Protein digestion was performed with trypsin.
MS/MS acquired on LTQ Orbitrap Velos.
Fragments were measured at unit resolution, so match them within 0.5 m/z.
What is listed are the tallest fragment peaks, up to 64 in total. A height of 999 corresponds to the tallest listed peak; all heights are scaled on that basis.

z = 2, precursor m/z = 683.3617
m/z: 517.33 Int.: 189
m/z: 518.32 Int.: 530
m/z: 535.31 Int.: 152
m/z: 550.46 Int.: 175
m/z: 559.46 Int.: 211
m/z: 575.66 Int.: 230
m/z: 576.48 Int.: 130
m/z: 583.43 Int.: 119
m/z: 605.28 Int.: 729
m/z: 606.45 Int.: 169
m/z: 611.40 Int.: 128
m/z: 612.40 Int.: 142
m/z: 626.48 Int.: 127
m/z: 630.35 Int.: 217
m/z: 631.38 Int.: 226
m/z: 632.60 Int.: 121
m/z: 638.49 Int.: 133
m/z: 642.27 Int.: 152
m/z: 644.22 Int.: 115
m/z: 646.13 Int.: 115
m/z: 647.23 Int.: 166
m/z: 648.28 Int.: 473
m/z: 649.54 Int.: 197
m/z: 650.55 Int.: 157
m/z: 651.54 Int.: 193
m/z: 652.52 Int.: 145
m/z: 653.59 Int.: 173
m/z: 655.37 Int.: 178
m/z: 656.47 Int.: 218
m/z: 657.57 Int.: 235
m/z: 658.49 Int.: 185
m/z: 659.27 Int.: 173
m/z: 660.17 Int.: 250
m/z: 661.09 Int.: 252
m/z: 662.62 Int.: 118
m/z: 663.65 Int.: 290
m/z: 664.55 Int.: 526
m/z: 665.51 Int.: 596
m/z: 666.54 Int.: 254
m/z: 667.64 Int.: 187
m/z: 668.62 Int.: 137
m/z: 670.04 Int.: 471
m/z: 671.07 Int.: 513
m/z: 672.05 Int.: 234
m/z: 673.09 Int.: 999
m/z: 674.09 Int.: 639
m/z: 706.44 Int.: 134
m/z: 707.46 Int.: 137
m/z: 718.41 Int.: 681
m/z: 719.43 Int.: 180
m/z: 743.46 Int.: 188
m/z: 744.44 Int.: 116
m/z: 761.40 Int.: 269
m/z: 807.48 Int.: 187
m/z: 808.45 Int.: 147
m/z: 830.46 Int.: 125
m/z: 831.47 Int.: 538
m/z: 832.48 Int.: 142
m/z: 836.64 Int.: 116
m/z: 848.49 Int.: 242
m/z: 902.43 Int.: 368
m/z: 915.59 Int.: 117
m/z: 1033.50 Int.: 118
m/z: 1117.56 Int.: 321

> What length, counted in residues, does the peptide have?
12 amino acid residues.

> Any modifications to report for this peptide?
No reportable modification.

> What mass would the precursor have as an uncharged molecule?
From (m/z − 1.00728) × 2 we get 1364.709 Da.

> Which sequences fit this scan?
{"TFSQAIISGQWK": "99%"}

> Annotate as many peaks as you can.
y4 518.32
b5 535.31
y10^2 559.46
y5 605.28
y5 iso1 606.45
b6-H2O 630.35
b6 648.28
y6 718.41
y6 iso1 719.43
b7 761.40
b8-H2O 830.46
y7 831.47
y7 iso1 832.48
b8 848.49
y8 902.43
b10 1033.50
y10 1117.56

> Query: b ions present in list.
b5, b6, b7, b8 and b10.